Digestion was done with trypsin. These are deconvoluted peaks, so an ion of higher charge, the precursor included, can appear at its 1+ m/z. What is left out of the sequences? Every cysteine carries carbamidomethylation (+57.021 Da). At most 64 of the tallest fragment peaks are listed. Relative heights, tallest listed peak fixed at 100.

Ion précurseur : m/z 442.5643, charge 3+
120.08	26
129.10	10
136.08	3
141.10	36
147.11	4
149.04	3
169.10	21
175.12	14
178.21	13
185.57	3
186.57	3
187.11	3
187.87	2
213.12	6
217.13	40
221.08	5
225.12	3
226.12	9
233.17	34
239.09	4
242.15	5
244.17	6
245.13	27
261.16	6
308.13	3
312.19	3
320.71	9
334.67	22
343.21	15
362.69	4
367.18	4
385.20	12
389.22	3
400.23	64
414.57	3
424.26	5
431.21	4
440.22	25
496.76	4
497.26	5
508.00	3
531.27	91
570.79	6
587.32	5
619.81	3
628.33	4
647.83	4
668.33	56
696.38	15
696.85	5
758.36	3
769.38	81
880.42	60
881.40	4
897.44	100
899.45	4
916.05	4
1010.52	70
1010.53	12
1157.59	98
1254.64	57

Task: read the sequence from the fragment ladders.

With m/z 442.5643 and charge 3+, the precursor has a neutral mass of 1324.671 Da.

We read the y series from the C-terminus, starting from water plus a proton (19.018):
y1 175.12: +156.10 = R
y3 343.21: +168.09 = possibly A + P (order not shown)
y4 400.23: +57.02 = G
y5 531.27: +131.04 = M
y6 668.33: +137.06 = H
y7 769.38: +101.05 = T
y8 897.44: +128.06 = Q
y9 1010.52: +113.08 = L/I
y10 1157.59: +147.07 = F
y11 1254.64: +97.05 = P
How far from the last y ion to MH+? 71.04 = A

That gives APFLQTHMG[gap 168.09]R; these steps do not settle the rest. Read L as L or I.

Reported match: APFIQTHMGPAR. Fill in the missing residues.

168.09 Da is PA, whose residues add up to 168.090.
Total: 1324.671 Da calculated, 1324.671 Da from the precursor.

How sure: 99%
Explained peaks: 175.12 -> y1, 343.21 -> y3, 400.23 -> y4, 531.27 -> y5, 668.33 -> y6, 334.67 -> y6++, 769.38 -> y7, 385.20 -> y7++, 897.44 -> y8, 1010.52 -> y9, 1157.59 -> y10, 1254.64 -> y11, 169.10 -> b2, 880.42 -> y8-NH3, 440.22 -> y8-H2O++, 496.76 -> y9-H2O++, 570.79 -> y10-NH3++, 141.10 -> a2, 217.13 -> int PF-CO, 226.12 -> int GPA, 233.17 -> int FI-CO, 242.15 -> int IQ, 245.13 -> int PF, 261.16 -> int FI, 389.22 -> int FIQ, 587.32 -> int PFIQT, 120.08 -> immonium F, 497.26 -> y9-H2O++ 13C